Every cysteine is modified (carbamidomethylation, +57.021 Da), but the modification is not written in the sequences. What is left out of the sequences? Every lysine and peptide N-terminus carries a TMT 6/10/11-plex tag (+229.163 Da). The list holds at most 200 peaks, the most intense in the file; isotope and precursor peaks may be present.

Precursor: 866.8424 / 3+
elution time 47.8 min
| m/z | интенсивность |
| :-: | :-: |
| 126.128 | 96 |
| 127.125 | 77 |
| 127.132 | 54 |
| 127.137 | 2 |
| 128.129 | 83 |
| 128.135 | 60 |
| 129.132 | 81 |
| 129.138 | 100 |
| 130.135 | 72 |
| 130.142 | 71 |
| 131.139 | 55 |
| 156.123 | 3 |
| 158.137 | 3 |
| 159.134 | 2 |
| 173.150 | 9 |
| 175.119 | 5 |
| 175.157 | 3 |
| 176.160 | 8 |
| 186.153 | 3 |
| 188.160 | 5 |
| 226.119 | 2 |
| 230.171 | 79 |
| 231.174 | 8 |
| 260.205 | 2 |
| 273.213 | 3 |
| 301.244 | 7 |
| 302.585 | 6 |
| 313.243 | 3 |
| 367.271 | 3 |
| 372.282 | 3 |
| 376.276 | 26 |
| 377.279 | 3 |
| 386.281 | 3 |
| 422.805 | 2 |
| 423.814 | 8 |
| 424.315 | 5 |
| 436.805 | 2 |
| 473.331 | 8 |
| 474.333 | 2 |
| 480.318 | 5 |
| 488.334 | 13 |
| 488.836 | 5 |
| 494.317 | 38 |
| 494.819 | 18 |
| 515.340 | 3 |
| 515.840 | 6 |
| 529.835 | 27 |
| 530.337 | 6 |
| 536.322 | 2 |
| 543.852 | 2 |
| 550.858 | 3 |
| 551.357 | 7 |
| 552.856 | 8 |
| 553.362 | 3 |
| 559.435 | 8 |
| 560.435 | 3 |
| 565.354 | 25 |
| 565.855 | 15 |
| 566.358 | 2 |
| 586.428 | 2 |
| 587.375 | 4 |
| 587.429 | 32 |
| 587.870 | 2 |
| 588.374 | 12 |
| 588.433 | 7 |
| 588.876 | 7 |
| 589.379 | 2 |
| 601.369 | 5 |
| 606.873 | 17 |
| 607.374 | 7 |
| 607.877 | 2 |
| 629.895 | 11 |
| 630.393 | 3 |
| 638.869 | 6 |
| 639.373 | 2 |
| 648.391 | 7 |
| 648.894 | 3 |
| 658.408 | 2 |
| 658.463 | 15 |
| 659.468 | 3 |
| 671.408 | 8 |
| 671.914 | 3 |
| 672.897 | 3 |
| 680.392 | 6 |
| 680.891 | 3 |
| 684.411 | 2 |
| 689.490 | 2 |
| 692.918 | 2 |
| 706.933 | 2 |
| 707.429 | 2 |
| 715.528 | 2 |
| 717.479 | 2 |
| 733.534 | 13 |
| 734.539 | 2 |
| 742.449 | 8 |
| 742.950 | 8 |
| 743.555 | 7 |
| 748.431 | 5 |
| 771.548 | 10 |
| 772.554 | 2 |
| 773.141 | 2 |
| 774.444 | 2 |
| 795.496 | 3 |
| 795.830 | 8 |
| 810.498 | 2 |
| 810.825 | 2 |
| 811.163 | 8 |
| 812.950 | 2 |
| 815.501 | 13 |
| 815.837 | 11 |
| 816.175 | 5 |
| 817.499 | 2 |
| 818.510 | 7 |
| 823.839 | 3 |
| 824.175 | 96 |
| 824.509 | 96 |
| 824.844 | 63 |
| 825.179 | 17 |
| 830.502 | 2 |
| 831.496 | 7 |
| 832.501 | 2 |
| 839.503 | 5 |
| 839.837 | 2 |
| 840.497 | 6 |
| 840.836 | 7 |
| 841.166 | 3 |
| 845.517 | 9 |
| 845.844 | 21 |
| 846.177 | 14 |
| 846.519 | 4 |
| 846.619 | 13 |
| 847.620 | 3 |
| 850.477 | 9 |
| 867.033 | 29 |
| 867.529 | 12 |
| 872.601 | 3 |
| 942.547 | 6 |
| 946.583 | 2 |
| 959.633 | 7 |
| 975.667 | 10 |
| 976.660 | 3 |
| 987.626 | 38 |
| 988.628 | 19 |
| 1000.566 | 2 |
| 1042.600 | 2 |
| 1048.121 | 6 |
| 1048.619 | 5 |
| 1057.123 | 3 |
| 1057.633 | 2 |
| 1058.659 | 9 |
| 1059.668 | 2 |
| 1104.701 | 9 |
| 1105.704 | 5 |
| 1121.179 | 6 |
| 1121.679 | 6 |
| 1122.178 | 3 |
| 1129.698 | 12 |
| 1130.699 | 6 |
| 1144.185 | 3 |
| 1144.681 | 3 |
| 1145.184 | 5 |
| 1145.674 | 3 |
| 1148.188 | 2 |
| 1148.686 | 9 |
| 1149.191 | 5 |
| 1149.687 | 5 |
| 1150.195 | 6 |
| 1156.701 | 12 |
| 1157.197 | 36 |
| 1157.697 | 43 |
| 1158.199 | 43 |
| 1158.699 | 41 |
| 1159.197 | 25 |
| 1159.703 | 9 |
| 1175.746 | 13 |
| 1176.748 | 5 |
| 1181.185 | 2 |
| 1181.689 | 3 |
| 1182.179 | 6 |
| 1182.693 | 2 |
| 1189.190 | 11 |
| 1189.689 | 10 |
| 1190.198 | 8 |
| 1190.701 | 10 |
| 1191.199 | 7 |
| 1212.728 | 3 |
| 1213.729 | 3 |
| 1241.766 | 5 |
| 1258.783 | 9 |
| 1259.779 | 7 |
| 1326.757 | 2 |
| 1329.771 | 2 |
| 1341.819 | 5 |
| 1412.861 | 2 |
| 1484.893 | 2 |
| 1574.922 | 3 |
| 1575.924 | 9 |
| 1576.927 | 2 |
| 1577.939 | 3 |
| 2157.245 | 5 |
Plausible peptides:
* KAITDAAM(+15.99)M(+15.99)AEELKK: 99%
Calculated mass: 2597.4944 Da
Error: +4.2 ppm
Intensity explained: 55%
Measured neutral mass: 2597.505 Da
Peak assignments: tag reporter at 126.13; tag reporter at 127.13; tag reporter at 127.13; tag reporter at 127.14; tag reporter at 128.13; tag reporter at 128.14; tag reporter at 129.13; tag reporter at 129.14; tag reporter at 130.14; tag reporter at 130.14; tag reporter at 131.14; intact tag at 230.17; intact tag M+1 at 231.17; y2++ at 367.27; y1 at 376.28; y1 M+1 at 377.28; b3++ at 386.28; y3++ at 423.81; y3++ M+1 at 424.32; b4++ at 436.81; y4++ at 488.33; y4++ M+1 at 488.84; b5++ at 494.32; b5++ M+1 at 494.82; b6++ at 529.84; b6++ M+1 at 530.34; y5-H2O++ at 543.85; y5++ at 552.86; y5++ M+1 at 553.36; a1 at 559.44; a1 M+1 at 560.44; b7++ at 565.35; b7++ M+1 at 565.86; b7++ M+2 at 566.36; b1 at 587.43; y6++ at 588.37; b1 M+1 at 588.43; y6++ M+1 at 588.88; y6++ M+2 at 589.38; b8++ at 638.87; b8++ M+1 at 639.37; b2 at 658.46; b2 M+1 at 659.47; y2-H2O at 715.53; y2 at 733.53; y2 M+1 at 734.54; a3 at 743.56; b3 at 771.55; b3 M+1 at 772.55; y3 at 846.62; y3 M+1 at 847.62; b4 at 872.60; a5 at 959.63; y4 at 975.67; b5 at 987.63; b5 M+1 at 988.63; b6 at 1058.66; b6 M+1 at 1059.67; y5 at 1104.70; y5 M+1 at 1105.70; b7 at 1129.70; b7 M+1 at 1130.70; y6 at 1175.75; y6 M+1 at 1176.75; y7-CH4SO at 1258.78; y7-CH4SO M+1 at 1259.78

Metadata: The sample was sourced from Mus musculus. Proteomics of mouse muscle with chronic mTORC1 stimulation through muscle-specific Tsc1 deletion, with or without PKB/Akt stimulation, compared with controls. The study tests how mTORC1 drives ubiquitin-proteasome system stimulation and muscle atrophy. Sample details: material: skeletal muscle. Enzymatic digestion was performed using trypsin. What were the spectra measured on? Q Exactive HF.